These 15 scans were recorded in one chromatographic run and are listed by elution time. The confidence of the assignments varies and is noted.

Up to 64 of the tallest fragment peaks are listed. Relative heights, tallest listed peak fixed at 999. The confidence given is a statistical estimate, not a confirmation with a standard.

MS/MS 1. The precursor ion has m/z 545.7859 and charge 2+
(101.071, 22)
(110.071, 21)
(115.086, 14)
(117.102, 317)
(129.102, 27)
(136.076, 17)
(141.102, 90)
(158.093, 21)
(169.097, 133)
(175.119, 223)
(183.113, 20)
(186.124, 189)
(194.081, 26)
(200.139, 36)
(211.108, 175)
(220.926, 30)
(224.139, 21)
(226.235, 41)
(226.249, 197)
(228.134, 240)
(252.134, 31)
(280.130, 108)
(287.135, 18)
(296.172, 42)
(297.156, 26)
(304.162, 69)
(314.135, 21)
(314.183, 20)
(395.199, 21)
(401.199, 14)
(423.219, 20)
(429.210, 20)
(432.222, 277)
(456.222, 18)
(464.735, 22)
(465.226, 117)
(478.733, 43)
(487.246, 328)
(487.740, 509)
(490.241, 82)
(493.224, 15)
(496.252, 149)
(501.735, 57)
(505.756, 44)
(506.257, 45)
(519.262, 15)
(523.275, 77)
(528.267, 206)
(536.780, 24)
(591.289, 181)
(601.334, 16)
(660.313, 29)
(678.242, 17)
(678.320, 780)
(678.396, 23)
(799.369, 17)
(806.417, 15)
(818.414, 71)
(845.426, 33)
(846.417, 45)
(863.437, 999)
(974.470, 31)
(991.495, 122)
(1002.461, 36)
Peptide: VQK(cam)STWER, probability 90%
Precursor error: +0.5 ppm | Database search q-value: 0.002
Labelled peaks:
imm(Q) 101.071
y1-NH3+ 158.093
y1+ 175.119
a2+ 200.139
b2-NH3+ 211.108
b2+ 228.134
y2-NH3+ 287.135
y2+ 304.162
internal QK(cam) 314.183
y6-H2O++ 423.219
y6++ 432.222
y7-H2O++ 487.246
y7-NH3++ 487.740
y3+ 490.241
y7++ 496.252
prec-H2O++ 536.780
y4+ 591.289
b5+ 601.334
y5-H2O+ 660.313
y5+ 678.320
y6-H2O+ 845.426
y6-NH3+ 846.417
y6+ 863.437
y7-NH3+ 974.470
y7+ 991.495

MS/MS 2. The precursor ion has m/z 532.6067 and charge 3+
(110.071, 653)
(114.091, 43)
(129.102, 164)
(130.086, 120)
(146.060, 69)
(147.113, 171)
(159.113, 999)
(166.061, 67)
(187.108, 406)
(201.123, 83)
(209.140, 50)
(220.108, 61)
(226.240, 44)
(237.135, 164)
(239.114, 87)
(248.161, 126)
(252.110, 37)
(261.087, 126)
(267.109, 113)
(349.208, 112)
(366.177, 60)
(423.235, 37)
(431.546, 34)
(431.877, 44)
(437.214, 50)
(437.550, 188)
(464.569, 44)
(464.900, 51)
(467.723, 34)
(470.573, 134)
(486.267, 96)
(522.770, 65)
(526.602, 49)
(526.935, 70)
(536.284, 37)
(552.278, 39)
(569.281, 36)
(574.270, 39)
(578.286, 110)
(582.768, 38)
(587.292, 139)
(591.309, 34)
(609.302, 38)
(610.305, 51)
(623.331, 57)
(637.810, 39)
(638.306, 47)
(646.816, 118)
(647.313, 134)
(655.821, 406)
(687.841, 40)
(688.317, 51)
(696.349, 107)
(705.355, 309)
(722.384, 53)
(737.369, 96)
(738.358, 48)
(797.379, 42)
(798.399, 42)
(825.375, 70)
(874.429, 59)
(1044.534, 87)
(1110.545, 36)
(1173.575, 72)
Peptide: SVVHEGLHNHHTTK, probability 99%
Precursor error: +1.1 ppm | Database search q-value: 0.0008 | Specificity: one end was not made by the enzyme
Labelled peaks:
imm(H) 110.071
y1-H2O+ 129.102
y1-NH3+ 130.086
y1+ 147.113
a2+ 159.113
b2+ 187.108
internal VH-CO 209.140
internal VH 237.135
internal HT 239.114
y2+ 248.161
internal HN 252.110
internal HE 267.109
y3+ 349.208
internal VHE 366.177
b4+ 423.235
internal HEGL 437.214
y11+++ 437.550
y12+++ 470.573
y4+ 486.267
y9++ 522.770
prec-H2O+++ 526.602
prec-NH3+++ 526.935
b5+ 552.278
y10-H2O++ 578.286
y10++ 587.292
b6+ 609.302
y5+ 623.331
y11-H2O++ 646.816
y11-NH3++ 647.313
y11++ 655.821
y12-H2O++ 696.349
y12++ 705.355
b7+ 722.384
y6+ 737.369
y7+ 874.429
y9+ 1044.534
b10+ 1110.545
y10+ 1173.575

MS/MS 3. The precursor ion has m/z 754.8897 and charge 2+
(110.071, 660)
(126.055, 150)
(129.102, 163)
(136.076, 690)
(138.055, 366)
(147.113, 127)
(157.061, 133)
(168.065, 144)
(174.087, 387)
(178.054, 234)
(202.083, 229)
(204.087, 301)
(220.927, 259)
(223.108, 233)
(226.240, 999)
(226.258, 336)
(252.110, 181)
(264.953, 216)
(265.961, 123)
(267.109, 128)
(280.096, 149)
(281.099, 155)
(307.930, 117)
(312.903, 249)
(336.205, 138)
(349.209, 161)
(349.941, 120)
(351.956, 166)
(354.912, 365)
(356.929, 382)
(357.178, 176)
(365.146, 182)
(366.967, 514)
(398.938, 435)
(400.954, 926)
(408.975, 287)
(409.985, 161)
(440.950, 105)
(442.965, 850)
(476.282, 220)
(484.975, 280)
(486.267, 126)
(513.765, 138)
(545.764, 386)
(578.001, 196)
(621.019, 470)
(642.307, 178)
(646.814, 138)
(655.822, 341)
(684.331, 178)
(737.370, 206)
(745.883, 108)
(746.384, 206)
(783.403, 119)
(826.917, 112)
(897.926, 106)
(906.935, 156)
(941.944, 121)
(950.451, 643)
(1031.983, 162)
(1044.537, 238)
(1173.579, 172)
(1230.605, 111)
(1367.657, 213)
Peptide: VVHEGLHNHHTTK, probability 95%
Precursor error: +0.3 ppm | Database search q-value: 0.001 | Specificity: one end was not made by the enzyme
Labelled peaks:
imm(H) 110.071
y1-H2O+ 129.102
y1+ 147.113
b3+ 336.205
y3+ 349.209
y4+ 486.267
y9-H2O++ 513.765
y11-H2O++ 646.814
y11++ 655.822
y6+ 737.370
prec-H2O++ 745.883
prec-NH3++ 746.384
y9+ 1044.537
y10+ 1173.579

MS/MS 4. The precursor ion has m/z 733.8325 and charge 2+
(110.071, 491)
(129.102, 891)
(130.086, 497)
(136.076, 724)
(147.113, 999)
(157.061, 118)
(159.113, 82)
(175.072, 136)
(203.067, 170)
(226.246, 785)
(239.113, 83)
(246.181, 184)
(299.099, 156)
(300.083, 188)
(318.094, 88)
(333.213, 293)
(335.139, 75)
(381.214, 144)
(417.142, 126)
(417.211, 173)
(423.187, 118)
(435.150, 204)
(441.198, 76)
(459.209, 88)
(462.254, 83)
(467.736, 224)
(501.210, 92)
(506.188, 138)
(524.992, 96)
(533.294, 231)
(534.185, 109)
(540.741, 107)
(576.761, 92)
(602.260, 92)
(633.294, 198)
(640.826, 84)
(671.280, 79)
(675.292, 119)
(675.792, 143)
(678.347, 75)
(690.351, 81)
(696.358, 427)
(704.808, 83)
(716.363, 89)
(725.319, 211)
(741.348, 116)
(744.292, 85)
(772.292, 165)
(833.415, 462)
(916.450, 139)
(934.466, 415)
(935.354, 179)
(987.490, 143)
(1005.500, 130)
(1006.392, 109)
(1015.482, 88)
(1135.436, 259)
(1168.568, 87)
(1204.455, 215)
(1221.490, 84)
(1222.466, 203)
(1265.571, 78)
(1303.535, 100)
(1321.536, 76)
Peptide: SNN(-nh3)YATHYAESVK, probability 70%
Labelled peaks:
imm(H) 110.071
y1-H2O+ 129.102
y1-NH3+ 130.086
imm(Y) 136.076
y1+ 147.113
internal TH 239.113
y2+ 246.181
b3+ 299.099
y3+ 333.213
y7++ 417.211
y4+ 462.254
y8++ 467.736
internal HYAE 501.210
y5+ 533.294
y11++ 633.294
y6-H2O+ 678.347
y6+ 696.358
prec-NH3++ 725.319
y7+ 833.415
y8-H2O+ 916.450
y8+ 934.466
y9-H2O+ 987.490
y9+ 1005.500
y10+ 1168.568
b11-NH3+ 1204.455
b11+ 1221.490
y11+ 1265.571

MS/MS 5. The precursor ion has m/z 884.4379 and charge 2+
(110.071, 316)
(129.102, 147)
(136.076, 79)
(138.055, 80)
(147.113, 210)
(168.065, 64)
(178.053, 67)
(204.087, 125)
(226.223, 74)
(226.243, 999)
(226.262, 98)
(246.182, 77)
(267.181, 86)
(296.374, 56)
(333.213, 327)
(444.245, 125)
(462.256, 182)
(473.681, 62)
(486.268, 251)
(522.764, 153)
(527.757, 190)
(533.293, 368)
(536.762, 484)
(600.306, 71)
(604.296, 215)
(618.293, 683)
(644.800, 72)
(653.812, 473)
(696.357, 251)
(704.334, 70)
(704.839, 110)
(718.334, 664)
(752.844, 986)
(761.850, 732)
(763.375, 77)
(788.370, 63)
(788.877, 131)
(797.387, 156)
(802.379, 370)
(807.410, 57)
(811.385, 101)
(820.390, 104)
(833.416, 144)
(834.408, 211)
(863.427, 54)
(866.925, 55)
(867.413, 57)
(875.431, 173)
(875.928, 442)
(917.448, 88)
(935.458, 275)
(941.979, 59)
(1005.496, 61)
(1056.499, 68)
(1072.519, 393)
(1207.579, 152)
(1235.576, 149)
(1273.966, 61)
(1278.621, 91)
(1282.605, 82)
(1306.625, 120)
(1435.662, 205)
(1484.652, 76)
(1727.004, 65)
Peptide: (carb)-LKSNNYATHYAESVK, probability 90%
Precursor error: +1.4 ppm | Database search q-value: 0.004
Labelled peaks:
imm(H) 110.071
a1+ 129.102
imm(Y) 136.076
y1+ 147.113
y2+ 246.182
b2-H2O+ 267.181
y3+ 333.213
y4-H2O+ 444.245
y4+ 462.256
b4+ 486.268
b9-H2O++ 527.757
y5+ 533.293
b9++ 536.762
b5+ 600.306
b10++ 618.293
b11++ 653.812
y6+ 696.357
b12++ 718.334
b13-H2O++ 752.844
b13++ 761.850
b6+ 763.375
y14-H2O++ 797.387
b14-H2O++ 802.379
b14++ 811.385
y7+ 833.416
b7+ 834.408
prec-H2O++ 875.431
prec-NH3++ 875.928
b8-H2O+ 917.448
b8+ 935.458
y9+ 1005.496
b9+ 1072.519
a10+ 1207.579
b10+ 1235.576
a11+ 1278.621
y11+ 1282.605
b11+ 1306.625
b12+ 1435.662

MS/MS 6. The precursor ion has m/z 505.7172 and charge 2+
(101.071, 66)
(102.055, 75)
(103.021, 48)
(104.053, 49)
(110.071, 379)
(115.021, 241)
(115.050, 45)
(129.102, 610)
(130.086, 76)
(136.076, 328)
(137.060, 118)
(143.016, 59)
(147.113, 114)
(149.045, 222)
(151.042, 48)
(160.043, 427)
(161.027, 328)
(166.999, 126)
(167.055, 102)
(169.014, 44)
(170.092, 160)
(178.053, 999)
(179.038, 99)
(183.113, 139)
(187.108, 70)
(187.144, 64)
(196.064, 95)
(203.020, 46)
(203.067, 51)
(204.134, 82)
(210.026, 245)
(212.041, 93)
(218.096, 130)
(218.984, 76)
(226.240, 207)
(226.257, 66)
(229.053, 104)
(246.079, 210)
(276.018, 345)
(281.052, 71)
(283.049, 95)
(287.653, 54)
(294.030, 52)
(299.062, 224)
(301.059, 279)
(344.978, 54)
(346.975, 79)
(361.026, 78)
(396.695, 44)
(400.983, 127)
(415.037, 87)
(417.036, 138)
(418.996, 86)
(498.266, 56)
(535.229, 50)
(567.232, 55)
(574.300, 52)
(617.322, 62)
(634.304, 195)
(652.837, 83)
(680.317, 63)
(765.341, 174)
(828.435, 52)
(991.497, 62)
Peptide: NMMGLN(deam)SDK, probability 65%
Labelled peaks:
imm(M) 104.053
y1-H2O+ 129.102
y1-NH3+ 130.086
y1+ 147.113
a2+ 218.096
y6+ 634.304
y7+ 765.341

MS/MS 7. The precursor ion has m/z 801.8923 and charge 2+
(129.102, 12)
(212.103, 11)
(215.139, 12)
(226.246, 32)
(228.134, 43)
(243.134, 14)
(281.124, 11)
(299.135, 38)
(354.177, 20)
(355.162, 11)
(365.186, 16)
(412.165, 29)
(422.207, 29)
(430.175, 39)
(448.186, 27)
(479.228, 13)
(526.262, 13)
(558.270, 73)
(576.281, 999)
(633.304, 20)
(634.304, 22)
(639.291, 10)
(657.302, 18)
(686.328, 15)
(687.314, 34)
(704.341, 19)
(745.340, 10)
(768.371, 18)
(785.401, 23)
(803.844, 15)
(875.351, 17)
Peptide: unknown

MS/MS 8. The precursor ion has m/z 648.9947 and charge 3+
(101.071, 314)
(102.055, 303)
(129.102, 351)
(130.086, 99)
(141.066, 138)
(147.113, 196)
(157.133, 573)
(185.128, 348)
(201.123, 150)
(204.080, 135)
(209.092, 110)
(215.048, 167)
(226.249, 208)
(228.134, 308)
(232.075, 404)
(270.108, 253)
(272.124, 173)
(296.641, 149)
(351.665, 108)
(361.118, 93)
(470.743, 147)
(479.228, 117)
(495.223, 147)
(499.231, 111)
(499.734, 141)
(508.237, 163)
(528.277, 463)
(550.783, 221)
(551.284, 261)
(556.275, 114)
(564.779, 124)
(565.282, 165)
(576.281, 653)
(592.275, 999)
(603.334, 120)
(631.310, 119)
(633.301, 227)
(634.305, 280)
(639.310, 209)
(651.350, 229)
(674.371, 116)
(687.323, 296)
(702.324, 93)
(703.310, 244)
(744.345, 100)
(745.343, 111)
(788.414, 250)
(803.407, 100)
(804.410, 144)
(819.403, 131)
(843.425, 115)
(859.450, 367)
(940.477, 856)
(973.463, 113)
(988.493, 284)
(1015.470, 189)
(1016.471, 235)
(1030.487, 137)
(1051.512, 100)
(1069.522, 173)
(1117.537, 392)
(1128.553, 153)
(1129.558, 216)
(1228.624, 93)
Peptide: (carb)-EVKLEESGGGLVQPGGSMK, probability 35% / EVK(carb)LEESGGGLVQPGGSMK, probability 5%
Same sequence; the site is what is uncertain.
Labelled peaks for the leading candidate:
imm(Q) 101.071
imm(E) 102.055
y1-H2O+ 129.102
y1-NH3+ 130.086
y1+ 147.113
b2+ 272.124
y5+ 479.228
y6+ 576.281
y8+ 803.407

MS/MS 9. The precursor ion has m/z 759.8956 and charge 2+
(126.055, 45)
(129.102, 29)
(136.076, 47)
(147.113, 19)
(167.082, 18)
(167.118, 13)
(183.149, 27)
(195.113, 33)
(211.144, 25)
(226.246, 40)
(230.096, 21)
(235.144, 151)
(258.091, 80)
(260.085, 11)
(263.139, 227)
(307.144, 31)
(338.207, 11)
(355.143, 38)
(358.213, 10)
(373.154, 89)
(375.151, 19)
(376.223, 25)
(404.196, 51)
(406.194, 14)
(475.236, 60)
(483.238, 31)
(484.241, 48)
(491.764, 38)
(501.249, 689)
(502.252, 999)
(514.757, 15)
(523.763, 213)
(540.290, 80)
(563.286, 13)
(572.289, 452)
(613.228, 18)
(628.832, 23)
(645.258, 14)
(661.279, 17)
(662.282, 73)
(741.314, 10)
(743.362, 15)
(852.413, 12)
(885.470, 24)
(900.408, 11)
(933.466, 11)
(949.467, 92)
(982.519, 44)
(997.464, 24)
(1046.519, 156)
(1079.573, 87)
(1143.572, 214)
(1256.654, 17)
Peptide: YVLPPPAEEM(ox)TKK, probability 98%
Precursor error: -2.2 ppm | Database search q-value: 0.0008 | Specificity: one end was not made by the enzyme
Labelled peaks:
y1-H2O+ 129.102
imm(Y) 136.076
y1+ 147.113
a2+ 235.144
b2+ 263.139
b3-H2O+ 358.213
b3+ 376.223
y8++ 475.236
y9-CH4SO++ 491.764
y9-H2O++ 514.757
y9++ 523.763
y10-CH4SO++ 540.290
y10-H2O++ 563.286
y10++ 572.289
y11++ 628.832
y7+ 852.413
y8-CH4SO+ 885.470
y8+ 949.467
y9-CH4SO+ 982.519
y9+ 1046.519
y10-CH4SO+ 1079.573
y10+ 1143.572
y11+ 1256.654

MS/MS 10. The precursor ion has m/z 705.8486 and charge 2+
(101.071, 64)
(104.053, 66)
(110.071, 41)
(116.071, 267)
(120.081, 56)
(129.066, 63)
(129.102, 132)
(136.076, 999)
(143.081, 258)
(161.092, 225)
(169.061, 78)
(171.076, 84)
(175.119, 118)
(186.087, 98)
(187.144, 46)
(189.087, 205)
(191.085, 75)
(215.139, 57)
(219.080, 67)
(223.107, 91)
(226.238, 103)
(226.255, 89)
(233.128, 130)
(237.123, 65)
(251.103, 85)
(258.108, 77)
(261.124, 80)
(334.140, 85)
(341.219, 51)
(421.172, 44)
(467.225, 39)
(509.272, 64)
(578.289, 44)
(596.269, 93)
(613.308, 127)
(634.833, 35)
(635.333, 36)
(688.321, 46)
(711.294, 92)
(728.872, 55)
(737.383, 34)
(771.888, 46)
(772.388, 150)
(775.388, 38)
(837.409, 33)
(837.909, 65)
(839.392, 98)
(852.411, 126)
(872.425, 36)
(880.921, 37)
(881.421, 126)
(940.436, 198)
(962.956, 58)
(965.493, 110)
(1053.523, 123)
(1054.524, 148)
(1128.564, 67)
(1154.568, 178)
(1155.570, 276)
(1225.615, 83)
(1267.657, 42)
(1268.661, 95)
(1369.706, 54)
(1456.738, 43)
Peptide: unidentified

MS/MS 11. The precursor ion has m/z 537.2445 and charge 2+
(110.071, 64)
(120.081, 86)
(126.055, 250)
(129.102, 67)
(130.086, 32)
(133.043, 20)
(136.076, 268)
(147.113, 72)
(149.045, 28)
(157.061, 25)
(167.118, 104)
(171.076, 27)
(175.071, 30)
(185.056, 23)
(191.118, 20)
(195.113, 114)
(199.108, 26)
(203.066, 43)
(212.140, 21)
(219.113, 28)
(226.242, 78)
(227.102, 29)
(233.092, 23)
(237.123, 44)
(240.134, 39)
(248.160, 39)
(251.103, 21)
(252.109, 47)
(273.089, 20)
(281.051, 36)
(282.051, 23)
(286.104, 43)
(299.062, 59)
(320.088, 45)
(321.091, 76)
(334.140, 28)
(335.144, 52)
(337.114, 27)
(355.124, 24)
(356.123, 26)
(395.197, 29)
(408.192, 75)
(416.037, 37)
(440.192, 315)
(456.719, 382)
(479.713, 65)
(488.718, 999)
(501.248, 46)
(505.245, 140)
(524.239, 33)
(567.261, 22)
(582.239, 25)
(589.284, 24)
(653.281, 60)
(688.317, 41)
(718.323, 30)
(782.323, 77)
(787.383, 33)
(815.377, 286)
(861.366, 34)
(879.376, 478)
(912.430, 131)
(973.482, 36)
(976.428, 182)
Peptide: PPPEEEM(ox)TK, probability 99%
Precursor error: -0.2 ppm | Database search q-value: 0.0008 | Specificity: one end was not made by the enzyme
Labelled peaks:
y1-H2O+ 129.102
y1-NH3+ 130.086
y1+ 147.113
a2+ 167.118
b2+ 195.113
internal PE-CO 199.108
internal PE 227.102
y2+ 248.160
y3+ 395.197
y7-CH4SO++ 408.192
y7++ 440.192
y8-CH4SO++ 456.719
y8-H2O++ 479.713
y8++ 488.718
prec-CH4SO++ 505.245
y4+ 524.239
internal PPEEE 582.239
y5-CH4SO+ 589.284
y5+ 653.281
y6-CH4SO+ 718.323
y6+ 782.323
y7-CH4SO+ 815.377
y7-H2O+ 861.366
y7+ 879.376
y8-CH4SO+ 912.430
y8+ 976.428

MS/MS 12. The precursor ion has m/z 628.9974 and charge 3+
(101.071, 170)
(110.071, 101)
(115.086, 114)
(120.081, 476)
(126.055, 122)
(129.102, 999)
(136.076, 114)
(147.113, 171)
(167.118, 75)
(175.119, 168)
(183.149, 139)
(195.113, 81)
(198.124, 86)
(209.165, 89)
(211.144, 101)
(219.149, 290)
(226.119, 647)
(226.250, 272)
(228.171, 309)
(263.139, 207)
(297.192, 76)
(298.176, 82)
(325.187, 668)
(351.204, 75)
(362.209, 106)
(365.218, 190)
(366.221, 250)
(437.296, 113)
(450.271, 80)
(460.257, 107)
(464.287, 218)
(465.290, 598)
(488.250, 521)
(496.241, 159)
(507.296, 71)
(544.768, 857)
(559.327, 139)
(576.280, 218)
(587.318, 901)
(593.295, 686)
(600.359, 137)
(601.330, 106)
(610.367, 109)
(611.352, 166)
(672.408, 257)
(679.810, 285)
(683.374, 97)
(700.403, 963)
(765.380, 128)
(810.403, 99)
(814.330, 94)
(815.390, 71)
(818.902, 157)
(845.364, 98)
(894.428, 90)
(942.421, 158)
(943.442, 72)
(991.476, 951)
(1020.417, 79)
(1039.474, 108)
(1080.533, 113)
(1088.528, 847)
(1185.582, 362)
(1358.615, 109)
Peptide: PQVYVLPPPEEEMTKK, probability 99%
Precursor error: +0.0 ppm | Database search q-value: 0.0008 | Specificity: one end was not made by the enzyme
Labelled peaks:
imm(Q) 101.071
y1-H2O+ 129.102
imm(Y) 136.076
y1+ 147.113
internal PP-CO 167.118
internal LP-CO 183.149
internal PP 195.113
a2+ 198.124
internal LP 211.144
b2+ 226.119
internal VY 263.139
a3+ 297.192
b3+ 325.187
internal VYV 362.209
a4+ 460.257
b4+ 488.250
y8++ 496.241
y4+ 507.296
y9++ 544.768
a5+ 559.327
b5+ 587.318
y10++ 593.295
a6+ 672.408
b6-NH3+ 683.374
b6+ 700.403
y6+ 765.380
y7+ 894.428
y8+ 991.476
y9+ 1088.528
y10+ 1185.582

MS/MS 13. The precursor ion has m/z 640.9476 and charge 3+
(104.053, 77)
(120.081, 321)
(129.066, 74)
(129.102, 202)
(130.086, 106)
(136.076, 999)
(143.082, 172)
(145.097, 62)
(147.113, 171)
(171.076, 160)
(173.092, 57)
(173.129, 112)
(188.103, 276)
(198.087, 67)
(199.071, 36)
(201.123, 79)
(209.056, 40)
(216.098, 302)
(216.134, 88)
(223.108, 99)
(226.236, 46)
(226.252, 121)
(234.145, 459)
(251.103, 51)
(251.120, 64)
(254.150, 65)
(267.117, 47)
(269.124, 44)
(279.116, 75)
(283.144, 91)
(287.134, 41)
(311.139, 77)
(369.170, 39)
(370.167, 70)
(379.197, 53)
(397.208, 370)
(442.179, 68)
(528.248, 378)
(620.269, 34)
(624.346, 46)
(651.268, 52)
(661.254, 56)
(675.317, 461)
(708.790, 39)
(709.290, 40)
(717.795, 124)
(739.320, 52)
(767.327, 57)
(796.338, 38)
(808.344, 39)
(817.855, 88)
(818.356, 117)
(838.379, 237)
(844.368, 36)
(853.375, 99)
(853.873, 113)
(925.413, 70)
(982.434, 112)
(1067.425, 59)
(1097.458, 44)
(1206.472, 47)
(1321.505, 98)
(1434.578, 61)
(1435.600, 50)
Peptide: NTATVLDSDGSYFMYSK + a sodium ion in place of a proton (+21.982 Da) (site open), probability 90%
Labelled peaks:
imm(M) 104.053
imm(F) 120.081
y1-H2O+ 129.102
y1-NH3+ 130.086
imm(Y) 136.076
internal TA-CO 145.097
y1+ 147.113
internal TA 173.092
internal TV-CO 173.129
a2+ 188.103
b2-H2O+ 198.087
b2-NH3+ 199.071
internal TV 201.123
b2+ 216.098
y2-H2O+ 216.134
internal SY-CO 223.108
y2+ 234.145
internal SY 251.103
internal FM-CO 251.120
b3-H2O+ 269.124
internal FM 279.116
internal YF-CO 283.144
b3+ 287.134
internal YF 311.139
y3-H2O+ 379.197
y3+ 397.208
internal YFM 442.179
y4+ 528.248
y11++ 661.254
y5+ 675.317
y12-H2O++ 708.790
y12-NH3++ 709.290
y12++ 717.795
y13++ 767.327
y14++ 817.855
y14++ M+1 818.356
y6+ 838.379
y15-H2O++ 844.368
y15++ 853.375
y15++ M+1 853.873
y7+ 925.413
y8+ 982.434
y9+ 1097.458
y11+ 1321.505
y12+ 1434.578

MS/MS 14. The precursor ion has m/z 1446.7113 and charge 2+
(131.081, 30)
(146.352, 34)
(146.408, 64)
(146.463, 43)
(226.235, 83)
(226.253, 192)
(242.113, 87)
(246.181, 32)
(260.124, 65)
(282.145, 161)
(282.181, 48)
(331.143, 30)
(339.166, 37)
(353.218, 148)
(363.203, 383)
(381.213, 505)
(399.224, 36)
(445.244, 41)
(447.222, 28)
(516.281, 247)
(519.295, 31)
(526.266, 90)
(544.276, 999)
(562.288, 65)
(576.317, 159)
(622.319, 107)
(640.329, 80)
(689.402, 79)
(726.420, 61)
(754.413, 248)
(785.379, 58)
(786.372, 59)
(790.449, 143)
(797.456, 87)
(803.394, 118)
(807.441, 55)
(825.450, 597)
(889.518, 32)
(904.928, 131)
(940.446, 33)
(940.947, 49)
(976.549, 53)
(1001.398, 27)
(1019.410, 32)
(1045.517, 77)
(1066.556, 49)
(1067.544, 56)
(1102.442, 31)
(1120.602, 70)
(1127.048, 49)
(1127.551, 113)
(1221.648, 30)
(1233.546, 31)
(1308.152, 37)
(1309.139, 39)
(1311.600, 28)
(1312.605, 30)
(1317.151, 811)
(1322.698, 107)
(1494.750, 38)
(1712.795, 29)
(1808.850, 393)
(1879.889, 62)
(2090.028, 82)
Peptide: (cam)-TTPPSVYPLAPGC(cam)GDTTGSSVTLGC(cam)LVK, probability 40%
Labelled peaks:
a1+ 131.081
b2-H2O+ 242.113
y2+ 246.181
b2+ 260.124
internal PPS 282.145
internal PLA 282.181
internal LGC(cam) 331.143
b3-H2O+ 339.166
internal PPSV 381.213
internal YPLA 445.244
internal PSVY 447.222
y4+ 519.295
internal PPSVY 544.276
y5+ 576.317
b6-H2O+ 622.319
b6+ 640.329
y6+ 689.402
b7-H2O+ 785.379
y7+ 790.449
b7+ 803.394
y8+ 889.518
y18++ 904.928
y19++ 940.446
y19++ M+1 940.947
y9+ 976.549
y21++ 1045.517
b10-H2O+ 1066.556
y11+ 1120.602
y22++ 1127.048
y22++ M+1 1127.551
y12+ 1221.648
y26-H2O++ 1308.152
y26++ 1317.151
y13+ 1322.698
y15+ 1494.750
y18+ 1808.850
y19+ 1879.889
y21+ 2090.028

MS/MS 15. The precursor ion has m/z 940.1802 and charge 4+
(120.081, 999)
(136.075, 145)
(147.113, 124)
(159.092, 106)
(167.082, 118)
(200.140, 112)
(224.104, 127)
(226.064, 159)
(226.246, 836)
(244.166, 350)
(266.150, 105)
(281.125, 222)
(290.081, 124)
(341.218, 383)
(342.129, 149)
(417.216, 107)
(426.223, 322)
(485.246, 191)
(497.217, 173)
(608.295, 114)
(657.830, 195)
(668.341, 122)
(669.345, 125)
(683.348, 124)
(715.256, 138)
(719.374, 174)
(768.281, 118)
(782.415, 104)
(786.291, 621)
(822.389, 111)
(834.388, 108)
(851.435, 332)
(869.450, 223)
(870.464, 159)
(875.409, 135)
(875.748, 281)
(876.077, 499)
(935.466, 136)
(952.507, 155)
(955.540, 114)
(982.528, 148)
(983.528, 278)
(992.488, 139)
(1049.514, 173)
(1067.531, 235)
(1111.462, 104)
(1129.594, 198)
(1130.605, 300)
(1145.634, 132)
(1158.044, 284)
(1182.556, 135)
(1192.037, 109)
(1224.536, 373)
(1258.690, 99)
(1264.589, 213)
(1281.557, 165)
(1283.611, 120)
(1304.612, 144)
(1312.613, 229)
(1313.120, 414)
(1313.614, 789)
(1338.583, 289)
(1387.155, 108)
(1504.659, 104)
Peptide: unidentified

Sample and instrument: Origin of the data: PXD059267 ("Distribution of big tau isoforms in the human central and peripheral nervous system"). The analysed material came from Homo sapiens. Digestion: trypsin. Data were collected with HCD fragmentation on Orbitrap Exploris 480.